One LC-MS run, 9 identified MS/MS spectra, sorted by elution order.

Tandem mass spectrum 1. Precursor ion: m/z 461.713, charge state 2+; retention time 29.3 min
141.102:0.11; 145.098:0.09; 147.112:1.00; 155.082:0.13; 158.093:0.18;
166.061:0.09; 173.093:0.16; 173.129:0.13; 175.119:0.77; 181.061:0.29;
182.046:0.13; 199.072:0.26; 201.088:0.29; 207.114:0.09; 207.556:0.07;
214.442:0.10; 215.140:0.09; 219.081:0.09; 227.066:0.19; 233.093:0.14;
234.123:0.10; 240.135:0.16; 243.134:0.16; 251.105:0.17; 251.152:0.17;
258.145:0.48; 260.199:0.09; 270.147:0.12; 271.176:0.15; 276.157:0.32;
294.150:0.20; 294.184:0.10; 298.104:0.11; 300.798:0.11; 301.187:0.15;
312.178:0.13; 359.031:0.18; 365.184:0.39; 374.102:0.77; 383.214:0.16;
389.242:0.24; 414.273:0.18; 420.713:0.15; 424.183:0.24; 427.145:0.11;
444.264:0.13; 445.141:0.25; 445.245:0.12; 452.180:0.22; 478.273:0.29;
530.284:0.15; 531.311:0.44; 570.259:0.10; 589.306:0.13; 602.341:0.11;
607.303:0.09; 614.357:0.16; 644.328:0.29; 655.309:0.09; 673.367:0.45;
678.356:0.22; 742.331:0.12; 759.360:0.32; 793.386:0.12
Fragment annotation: y1 +K 147.112, y2 +M[Oxidation] 294.150, y3 +A 365.184, y4 +L 478.273, y5 +E 607.303, y6 +A 678.356, y7 +D 793.386, y3-CH4SO 301.187, y4-CH4SO 414.273, y5-H2O 589.306, y6-CH4SO 614.357, b2-H2O 227.066, b3-H2O 298.104, b4-H2O 427.145
Peptide candidates: {"EDAELAM[Oxidation]K": "confident"}
Taxon: Rattus norvegicus

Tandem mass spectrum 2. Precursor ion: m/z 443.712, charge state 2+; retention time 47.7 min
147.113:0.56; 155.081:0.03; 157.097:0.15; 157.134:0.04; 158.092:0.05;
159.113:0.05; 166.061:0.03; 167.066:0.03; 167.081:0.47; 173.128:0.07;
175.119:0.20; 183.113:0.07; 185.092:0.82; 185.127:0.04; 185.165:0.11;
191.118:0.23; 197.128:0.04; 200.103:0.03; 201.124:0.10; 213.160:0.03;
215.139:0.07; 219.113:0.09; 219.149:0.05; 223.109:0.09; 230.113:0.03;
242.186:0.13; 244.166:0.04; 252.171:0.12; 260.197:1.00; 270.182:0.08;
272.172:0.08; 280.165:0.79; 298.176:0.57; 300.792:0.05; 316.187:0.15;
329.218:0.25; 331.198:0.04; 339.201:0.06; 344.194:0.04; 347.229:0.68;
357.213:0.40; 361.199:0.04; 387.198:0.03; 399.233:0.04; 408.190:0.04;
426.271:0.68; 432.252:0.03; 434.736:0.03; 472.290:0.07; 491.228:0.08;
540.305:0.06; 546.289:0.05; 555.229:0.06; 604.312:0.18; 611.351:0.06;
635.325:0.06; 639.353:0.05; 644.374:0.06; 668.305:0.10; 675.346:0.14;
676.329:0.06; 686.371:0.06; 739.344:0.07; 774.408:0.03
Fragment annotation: y1 +K 147.113, y3 +NM[Oxidation] 408.190, y4 +M[Oxidation] 555.229, y5 +L 668.305, y6 +A 739.344, b2 +FA 219.113, y3-CH4SO 344.194, y4-CH4SO 491.228, y5-CH4SO 604.312, y6-CH4SO 675.346, a2 191.118
Peptide candidates: {"FALM[Oxidation]NM[Oxidation]K": "probable"}

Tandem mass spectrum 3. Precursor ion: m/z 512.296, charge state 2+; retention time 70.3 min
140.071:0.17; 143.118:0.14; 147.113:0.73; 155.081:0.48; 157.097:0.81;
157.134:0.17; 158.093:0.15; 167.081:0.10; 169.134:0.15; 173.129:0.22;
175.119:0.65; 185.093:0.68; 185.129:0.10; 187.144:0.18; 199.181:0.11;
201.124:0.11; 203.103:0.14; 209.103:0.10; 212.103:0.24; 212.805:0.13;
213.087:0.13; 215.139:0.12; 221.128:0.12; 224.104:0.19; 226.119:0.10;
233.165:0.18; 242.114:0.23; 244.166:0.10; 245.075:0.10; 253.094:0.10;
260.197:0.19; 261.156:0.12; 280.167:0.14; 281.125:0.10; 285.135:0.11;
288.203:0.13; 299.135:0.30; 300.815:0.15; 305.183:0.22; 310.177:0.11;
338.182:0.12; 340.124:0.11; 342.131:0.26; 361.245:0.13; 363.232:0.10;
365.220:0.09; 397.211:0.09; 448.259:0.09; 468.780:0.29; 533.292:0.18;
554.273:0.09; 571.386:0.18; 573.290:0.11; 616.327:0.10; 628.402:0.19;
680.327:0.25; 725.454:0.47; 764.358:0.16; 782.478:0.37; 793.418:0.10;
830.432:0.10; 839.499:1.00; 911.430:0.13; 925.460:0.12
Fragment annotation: y1 +K 147.113, y2 +L 260.197, y3 +T 361.245, y5 +PL 571.386, y6 +G 628.402, y7 +P 725.454, y7++ 363.232, y8 +G 782.478, y9 +G 839.499, y10++ +P 468.780, b2 +SP 185.093, b3 +G 242.114, b4 +G 299.135, b2-H2O 167.081, b3-H2O 224.104, b4-H2O 281.125, a2 157.097, int. PG 155.081, int. LT-CO 187.144, int. PGG 212.103, int. LT 215.139, int. PGPL 365.220
Peptide candidates: {"SPGGPGPLTLK": "confident"}
Taxon: Rattus norvegicus

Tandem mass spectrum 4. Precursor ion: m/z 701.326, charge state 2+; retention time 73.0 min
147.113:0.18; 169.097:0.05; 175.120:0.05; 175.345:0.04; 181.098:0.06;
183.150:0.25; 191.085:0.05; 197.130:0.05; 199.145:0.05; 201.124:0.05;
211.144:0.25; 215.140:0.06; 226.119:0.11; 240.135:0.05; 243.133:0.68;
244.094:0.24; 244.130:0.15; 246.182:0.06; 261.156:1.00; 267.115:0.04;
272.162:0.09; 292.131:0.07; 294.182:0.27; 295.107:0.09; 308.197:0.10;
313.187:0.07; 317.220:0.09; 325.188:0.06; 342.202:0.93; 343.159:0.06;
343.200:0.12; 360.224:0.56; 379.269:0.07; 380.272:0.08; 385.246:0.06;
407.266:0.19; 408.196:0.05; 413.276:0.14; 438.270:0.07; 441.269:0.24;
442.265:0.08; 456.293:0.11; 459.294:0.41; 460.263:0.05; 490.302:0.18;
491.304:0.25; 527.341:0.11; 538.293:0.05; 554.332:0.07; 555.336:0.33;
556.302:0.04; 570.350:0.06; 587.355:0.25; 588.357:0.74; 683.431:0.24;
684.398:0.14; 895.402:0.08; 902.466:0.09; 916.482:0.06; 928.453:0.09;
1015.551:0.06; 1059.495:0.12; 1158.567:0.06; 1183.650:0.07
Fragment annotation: y1 +K 147.113, y7 928.453, y8 +M 1059.495, y9 +V 1158.567, b2 +DQ 244.094, b3 +V 343.159
Peptide candidates: {"DQVMC[Carbamidomethyl]IEHEIK": "probable"}

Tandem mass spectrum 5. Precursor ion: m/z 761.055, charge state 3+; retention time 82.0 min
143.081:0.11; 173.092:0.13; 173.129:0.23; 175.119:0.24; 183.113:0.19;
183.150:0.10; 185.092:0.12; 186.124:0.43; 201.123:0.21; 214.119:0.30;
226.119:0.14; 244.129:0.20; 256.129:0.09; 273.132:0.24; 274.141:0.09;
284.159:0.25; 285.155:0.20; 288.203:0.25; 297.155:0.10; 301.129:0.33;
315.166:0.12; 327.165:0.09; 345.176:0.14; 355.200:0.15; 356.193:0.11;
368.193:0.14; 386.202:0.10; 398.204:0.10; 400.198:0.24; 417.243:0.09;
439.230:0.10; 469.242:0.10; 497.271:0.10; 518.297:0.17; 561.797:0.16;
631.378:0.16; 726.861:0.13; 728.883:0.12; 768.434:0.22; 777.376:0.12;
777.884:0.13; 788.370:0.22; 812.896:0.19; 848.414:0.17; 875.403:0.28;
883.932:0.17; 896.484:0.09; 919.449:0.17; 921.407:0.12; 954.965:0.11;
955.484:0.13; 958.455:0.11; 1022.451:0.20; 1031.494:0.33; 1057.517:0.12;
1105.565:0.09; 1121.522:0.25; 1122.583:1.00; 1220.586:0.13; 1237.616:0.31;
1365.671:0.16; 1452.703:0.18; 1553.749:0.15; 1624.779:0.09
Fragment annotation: y1 +R 175.119, y2 +L 288.203, y3 +E 417.243, y4 +T 518.297, y5 +L 631.378, y6 +H 768.434, y7 +Q 896.484, y9 +PE 1122.583, y9++ 561.797, y10 +D 1237.616, y11 +Q 1365.671, y12 +S 1452.703, y12++ 726.861, y13 +T 1553.749, y13++ 777.376, y14 +A 1624.779, y14++ 812.896, y15++ +A 848.414, y16++ +A 883.932, y17++ +A 919.449, y18++ +A 954.965, b2 +VT 201.123, y9-NH3 1105.565, y10-NH3 1220.586, b2-H2O 183.113, b3-H2O 284.159, b4-H2O 355.200, b6-H2O 497.271, a2 173.129, int. AA 143.081, int. TA 173.092, int. AAA 214.119, int. TAA-H2O 226.119, int. TAA 244.129, int. TTA-H2O 256.129, int. TTA 274.141, int. AAAA 285.155, int. TAAA 315.166, int. TTAA 345.176, y13++ iso1 777.884
Peptide candidates: {"VTTAAAAAATSQDPEQHLTELR": "confident"}
Taxon: Rattus norvegicus

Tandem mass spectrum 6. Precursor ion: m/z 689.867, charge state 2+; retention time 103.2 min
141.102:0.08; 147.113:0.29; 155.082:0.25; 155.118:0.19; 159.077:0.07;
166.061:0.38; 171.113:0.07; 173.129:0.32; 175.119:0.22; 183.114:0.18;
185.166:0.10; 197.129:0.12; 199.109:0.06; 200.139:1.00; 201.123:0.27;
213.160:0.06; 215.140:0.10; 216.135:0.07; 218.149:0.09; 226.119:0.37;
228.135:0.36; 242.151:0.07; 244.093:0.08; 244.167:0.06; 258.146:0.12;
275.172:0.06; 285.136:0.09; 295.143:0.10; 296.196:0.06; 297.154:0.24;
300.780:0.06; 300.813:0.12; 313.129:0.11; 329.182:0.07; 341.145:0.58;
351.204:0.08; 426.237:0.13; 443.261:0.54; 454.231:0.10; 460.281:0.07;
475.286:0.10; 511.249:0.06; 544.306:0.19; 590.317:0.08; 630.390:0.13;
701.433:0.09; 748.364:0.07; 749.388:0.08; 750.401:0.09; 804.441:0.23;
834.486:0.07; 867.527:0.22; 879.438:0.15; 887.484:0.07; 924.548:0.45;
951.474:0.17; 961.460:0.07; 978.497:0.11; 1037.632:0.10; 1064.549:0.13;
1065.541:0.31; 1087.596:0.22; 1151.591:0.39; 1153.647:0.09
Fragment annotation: y1 +K 147.113, y2 +Q 275.172, y4 +SL 475.286, y5 +D 590.317, y7 +TL 804.441, y8 +M[Oxidation] 951.474, y9 +L 1064.549, y10 +S 1151.591, b2 +NI 228.135, y2-NH3 258.146, y8-CH4SO 887.484, y10-CH4SO 1087.596, b3-H2O 297.154, a2 200.139, int. SLQ 329.182
Peptide candidates: {"NISLM[Oxidation]TLDSLQK": "confident"}

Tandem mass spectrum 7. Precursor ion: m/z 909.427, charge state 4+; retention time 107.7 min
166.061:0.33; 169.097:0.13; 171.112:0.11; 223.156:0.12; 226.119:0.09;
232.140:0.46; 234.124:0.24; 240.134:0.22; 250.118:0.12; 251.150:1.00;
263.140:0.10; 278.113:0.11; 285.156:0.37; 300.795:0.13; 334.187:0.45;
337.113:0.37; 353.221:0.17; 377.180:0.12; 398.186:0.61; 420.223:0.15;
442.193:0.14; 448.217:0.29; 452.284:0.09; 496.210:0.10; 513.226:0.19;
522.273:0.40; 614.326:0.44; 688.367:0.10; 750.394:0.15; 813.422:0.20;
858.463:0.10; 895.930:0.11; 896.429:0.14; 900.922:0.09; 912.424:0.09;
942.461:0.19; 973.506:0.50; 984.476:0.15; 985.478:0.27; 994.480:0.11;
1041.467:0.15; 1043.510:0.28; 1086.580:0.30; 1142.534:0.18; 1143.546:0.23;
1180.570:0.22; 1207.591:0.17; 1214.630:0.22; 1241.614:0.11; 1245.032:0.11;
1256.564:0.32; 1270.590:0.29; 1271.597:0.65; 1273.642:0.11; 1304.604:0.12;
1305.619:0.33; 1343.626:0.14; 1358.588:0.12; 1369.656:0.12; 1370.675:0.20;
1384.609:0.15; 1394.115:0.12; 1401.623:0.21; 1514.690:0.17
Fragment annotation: y2 +GR 232.140, y6 614.326, y8 +AQ 813.422, y9 +E 942.461, y10 +T 1043.510, y11 +H 1180.570, y12 +Y 1343.626, b2 +IH 251.150, b3 +M[Oxidation] 398.186, b7 750.394, y23-H2O++ 1384.609, b3-CH4SO 334.187, a2 223.156, int. PAA 240.134, int. PAAL 353.221, int. PAALV 452.284
Peptide candidates: {"IHM[Oxidation]PAALVANLC[Carbamidomethyl]DDKYNWYYHTEAQPGLDGR": "probable"}
Taxon: Rattus norvegicus
Probable co-eluting peptide: AVNYVGAGTVEFIM[Oxidation]DSK (2+), giving b2 171.112, b3 285.156, b4 448.217, y4 496.210, y10 1142.534, y12 1270.590, y13 1369.656

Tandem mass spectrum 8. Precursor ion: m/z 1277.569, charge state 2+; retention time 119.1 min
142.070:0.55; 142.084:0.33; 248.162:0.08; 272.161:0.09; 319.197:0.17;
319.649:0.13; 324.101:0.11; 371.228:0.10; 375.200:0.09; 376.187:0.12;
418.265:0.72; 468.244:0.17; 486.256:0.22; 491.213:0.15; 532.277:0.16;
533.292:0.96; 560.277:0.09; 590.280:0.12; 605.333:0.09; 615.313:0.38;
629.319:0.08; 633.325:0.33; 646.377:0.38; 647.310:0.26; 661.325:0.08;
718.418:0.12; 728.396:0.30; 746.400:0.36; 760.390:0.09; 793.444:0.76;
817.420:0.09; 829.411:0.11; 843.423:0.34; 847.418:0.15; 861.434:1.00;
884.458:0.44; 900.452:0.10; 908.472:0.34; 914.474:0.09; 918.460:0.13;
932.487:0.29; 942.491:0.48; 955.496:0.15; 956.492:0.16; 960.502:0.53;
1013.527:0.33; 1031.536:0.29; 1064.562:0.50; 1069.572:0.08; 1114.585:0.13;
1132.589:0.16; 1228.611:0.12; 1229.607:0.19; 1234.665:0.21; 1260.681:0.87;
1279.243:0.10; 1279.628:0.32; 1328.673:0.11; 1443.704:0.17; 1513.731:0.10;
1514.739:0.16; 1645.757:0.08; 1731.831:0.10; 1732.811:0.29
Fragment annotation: y3 +AER 375.200, y5 +AN 560.277, y8 +PQV 884.458, y9 +A 955.496, y11 +C[Carbamidomethyl]L 1228.611, y14 +ADV 1513.731, y16 +SM 1731.831, b2 +YC[Carbamidomethyl] 324.101, y9 iso1 956.492, y14 iso1 1514.739
Peptide candidates: {"YC[Carbamidomethyl]VGDEVSMADVC[Carbamidomethyl]LAPQVANAER": "probable"}
Taxon: Rattus norvegicus

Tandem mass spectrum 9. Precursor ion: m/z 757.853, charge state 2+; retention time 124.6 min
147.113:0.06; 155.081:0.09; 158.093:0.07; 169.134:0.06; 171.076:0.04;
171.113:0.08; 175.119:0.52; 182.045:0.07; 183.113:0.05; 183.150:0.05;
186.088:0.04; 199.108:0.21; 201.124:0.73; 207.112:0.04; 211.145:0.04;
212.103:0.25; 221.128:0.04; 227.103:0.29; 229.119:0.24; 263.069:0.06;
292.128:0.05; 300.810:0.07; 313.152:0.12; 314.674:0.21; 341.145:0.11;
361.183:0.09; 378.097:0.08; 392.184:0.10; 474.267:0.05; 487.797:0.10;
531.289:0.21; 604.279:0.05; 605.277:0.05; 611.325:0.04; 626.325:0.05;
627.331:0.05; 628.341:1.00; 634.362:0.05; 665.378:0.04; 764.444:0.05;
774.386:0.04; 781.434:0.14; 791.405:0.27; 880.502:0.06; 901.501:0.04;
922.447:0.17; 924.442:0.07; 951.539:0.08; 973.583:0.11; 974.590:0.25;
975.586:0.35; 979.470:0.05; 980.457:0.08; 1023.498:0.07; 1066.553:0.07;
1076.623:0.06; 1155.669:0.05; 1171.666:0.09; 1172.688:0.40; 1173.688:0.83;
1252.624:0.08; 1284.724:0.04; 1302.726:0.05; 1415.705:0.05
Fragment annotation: y1 +R 175.119, y5 634.362, y6 +F 781.434, y7 +V 880.502, y8 +A 951.539, y9 +D 1066.553, y11 +DA 1252.624, b2 +DM[Oxidation] 263.069, b3 +D 378.097, y1-NH3 158.093
Peptide candidates: {"DM[Oxidation]DADAVFAFQLR": "probable"}

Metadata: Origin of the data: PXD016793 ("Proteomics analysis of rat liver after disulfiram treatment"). Species sampled: Rattus norvegicus. Sample details: strain: Sprague-Dawley; material: liver; treatment: none (standard diet alone); dose: 0 mg/kg body weight; medium: standard diet; time: 12 weeks. The protease here was trypsin. Fragmentation by HCD; spectra measured on Q Exactive.